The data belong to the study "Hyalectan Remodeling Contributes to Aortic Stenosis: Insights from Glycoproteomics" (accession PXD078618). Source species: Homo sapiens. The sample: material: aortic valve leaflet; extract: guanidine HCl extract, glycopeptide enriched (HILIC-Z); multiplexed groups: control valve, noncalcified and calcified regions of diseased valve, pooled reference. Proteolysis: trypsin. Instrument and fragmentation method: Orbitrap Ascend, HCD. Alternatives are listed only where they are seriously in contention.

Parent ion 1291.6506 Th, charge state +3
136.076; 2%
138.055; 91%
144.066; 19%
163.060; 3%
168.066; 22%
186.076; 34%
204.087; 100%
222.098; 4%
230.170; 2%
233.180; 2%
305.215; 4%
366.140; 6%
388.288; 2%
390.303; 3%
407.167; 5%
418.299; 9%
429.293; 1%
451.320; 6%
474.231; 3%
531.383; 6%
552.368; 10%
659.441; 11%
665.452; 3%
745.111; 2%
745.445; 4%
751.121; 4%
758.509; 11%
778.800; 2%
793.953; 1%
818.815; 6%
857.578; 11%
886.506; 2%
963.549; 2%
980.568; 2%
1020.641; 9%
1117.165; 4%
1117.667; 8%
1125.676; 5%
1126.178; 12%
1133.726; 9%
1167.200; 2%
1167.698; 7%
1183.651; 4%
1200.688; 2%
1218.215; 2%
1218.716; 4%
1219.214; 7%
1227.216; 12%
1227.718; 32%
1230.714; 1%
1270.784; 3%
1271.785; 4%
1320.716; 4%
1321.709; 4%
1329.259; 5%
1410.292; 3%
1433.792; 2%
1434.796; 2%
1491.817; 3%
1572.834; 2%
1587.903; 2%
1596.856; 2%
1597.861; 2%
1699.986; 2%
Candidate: [TMTpro]-LLQVVYLHSNN[Glycan:HexNAc4Hex5]ITK[TMTpro]
Posterior probability: 90%
Modifications: a TMTpro tag on the N-terminus, an N-glycan of composition HexNAc4Hex5 on N11 and a TMTpro tag on K14 | Precursor mass error: +2.3 ppm | Share of listed intensity explained: 79% | Bond coverage: 11 of 13 | Protein's organism: Homo sapiens | Order not fixed by the main ion series: S9-N11
What each peak is: 451.320 [y1], 552.368 [y2], 665.452 [y3], 980.568 [y6], 1230.714 [y8], 418.299 [b1], 531.383 [b2], 659.441 [b3], 758.509 [b4], 857.578 [b5], 1020.641 [b6], 1133.726 [b7], 1270.784 [b8], 963.549 [y6-NH3], 390.303 [a1], 138.055 [ox HexNAc fragment], 144.066 [ox HexNAc fragment], 168.066 [ox HexNAc-2H2O], 186.076 [ox HexNAc-H2O], 204.087 [ox HexNAc], 366.140 [ox HexHexNAc], 1125.676 [Y0++], 1227.216 [Y1++], 136.076 [Y immonium], 305.215 [tag ion], 1126.178 [Y0++ isotope], 1227.718 [Y1++ isotope]